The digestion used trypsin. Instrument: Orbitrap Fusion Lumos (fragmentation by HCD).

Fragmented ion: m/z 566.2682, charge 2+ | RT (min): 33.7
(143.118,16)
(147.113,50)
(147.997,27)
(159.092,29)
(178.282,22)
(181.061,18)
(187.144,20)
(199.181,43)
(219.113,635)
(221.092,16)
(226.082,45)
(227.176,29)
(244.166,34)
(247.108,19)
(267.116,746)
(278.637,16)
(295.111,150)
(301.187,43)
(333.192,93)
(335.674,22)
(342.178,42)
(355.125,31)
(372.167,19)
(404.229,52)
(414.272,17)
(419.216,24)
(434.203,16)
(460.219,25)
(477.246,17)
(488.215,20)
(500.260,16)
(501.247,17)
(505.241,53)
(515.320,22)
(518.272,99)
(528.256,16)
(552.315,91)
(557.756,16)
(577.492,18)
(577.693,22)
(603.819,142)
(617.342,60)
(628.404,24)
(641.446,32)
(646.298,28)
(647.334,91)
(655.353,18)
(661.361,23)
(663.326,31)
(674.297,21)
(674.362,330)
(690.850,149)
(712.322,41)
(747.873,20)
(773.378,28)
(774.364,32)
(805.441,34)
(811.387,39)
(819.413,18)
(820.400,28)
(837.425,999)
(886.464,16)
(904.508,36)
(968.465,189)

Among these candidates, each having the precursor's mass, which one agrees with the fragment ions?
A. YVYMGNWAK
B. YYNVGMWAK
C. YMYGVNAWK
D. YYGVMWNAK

YMYGVNAWK, option C. Matched b and y ions per candidate: 4 for A, 3 for B, 10 for C and 3 for D.

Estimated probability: 99%
Assigned peaks:
147.113 → y1
333.192 → y2
404.229 → y3
518.272 → y4
617.342 → y5
674.362 → y6
837.425 → y7
419.216 → y7²⁺
968.465 → y8
295.111 → b2
500.260 → y4-H2O
501.247 → y4-NH3
820.400 → y7-NH3
267.116 → a2
557.756 → precursor-NH3²⁺
221.092 → internal YG
342.178 → internal GVNA
372.167 → internal NAW
434.203 → internal YGVN
159.092 → immonium W